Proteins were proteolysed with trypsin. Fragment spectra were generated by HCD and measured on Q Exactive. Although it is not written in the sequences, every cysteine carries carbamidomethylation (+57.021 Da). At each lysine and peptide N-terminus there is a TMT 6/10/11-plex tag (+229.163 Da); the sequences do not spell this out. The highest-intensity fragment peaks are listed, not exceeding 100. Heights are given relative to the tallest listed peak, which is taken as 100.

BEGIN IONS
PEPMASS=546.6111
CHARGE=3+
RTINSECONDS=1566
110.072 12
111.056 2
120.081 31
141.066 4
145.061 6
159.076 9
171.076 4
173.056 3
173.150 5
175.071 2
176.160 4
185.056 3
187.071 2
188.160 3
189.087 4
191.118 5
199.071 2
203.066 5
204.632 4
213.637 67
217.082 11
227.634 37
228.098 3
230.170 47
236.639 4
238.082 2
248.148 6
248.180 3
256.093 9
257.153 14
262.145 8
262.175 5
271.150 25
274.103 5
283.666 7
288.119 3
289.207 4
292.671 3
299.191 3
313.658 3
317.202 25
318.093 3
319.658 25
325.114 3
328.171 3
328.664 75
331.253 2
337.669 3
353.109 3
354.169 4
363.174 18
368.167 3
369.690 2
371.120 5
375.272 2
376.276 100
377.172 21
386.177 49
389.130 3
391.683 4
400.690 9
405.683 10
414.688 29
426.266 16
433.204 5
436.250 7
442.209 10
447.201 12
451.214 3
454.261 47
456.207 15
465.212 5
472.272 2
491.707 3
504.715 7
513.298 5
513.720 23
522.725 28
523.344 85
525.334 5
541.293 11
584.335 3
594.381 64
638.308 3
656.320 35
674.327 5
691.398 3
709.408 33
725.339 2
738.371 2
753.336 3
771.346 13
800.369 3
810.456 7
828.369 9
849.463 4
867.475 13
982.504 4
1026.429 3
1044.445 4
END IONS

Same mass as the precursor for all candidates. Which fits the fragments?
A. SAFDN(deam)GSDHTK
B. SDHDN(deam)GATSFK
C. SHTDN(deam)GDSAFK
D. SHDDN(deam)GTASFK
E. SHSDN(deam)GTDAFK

E. Matched fragment ions of the b and y series: 2 for A, 4 for B, 9 for C, 6 for D and 22 for E.

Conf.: confident
Assignments: 110.072 -> H immonium | 120.081 -> F immonium | 141.066 -> internal-GT-H2O | 145.061 -> internal-N(deam)G-CO | 159.076 -> internal-GT | 173.056 -> internal-N(deam)G | 175.071 -> internal-SD-CO | 185.056 -> internal-SD-H2O | 187.071 -> internal-DA | 189.087 -> internal-TD-CO | 199.071 -> internal-TD-H2O | 203.066 -> internal-SD | 217.082 -> internal-TD | 227.634 -> b2++ | 230.170 -> tag ion | 256.093 -> internal-N(deam)GT-H2O | 262.145 -> b3-H2O++ | 262.175 -> y2++ | 271.150 -> b3++ | 274.103 -> internal-N(deam)GT | 288.119 -> internal-TDA | 289.207 -> a1 | 317.202 -> b1 | 318.093 -> internal-SDN(deam) | 319.658 -> b4-H2O++ | 328.664 -> b4++ | 376.276 -> y1 | 377.172 -> b5-H2O++ | 386.177 -> b5++ | 389.130 -> internal-DN(deam)GT | 405.683 -> b6-H2O++ | 414.688 -> b6++ | 426.266 -> a2 | 436.250 -> b2-H2O | 454.261 -> b2 | 456.207 -> b7-H2O++ | 465.212 -> b7++ | 513.298 -> a3 | 513.720 -> b8-H2O++ | 522.725 -> b8++ | 523.344 -> y2 | 541.293 -> b3 | 594.381 -> y3 | 638.308 -> b4-H2O | 656.320 -> b4 | 691.398 -> y4-H2O | 709.408 -> y4 | 753.336 -> b5-H2O | 771.346 -> b5 | 800.369 -> a6 | 810.456 -> y5 | 828.369 -> b6 | 849.463 -> y6-H2O | 867.475 -> y6 | 982.504 -> y7 | 1026.429 -> b8-H2O | 1044.445 -> b8